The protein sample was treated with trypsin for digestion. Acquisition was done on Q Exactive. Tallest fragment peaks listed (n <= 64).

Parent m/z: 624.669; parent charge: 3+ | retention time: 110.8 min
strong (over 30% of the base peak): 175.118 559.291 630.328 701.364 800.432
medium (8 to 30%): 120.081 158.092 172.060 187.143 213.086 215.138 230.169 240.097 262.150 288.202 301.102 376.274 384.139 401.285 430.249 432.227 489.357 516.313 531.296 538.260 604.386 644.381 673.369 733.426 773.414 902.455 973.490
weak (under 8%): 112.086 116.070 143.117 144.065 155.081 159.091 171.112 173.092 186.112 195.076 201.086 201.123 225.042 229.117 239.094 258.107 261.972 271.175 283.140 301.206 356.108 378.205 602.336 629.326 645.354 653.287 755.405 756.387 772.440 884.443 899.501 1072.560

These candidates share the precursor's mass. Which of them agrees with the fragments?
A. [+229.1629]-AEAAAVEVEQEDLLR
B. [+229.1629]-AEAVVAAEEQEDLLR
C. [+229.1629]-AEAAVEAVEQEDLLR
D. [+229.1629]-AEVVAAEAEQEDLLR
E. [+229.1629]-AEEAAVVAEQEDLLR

The answer is E.

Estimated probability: 99%
Peak labels:
112.086  Imm-R-NH3
143.117  internal AV-CO
158.092  y1-NH3
171.112  internal AV
173.092  internal EA-CO
175.118  y1
201.086  internal EA
201.123  internal DL-CO
229.117  internal DL
230.169  cleaved tag
240.097  internal EQ-H2O
258.107  internal EQ
271.175  y2-NH3
288.202  y2
301.206  b1
378.205  y6-H2O^2
401.285  y3
430.249  b2
516.313  y4
531.296  a3
559.291  b3
602.336  a4
630.328  b4
645.354  y5
673.369  a5
701.364  b5
755.405  y6-H2O
756.387  y6-NH3
772.440  a6
773.414  y6
800.432  b6
884.443  y7-H2O
899.501  b7
902.455  y7
973.490  y8
1072.560  y9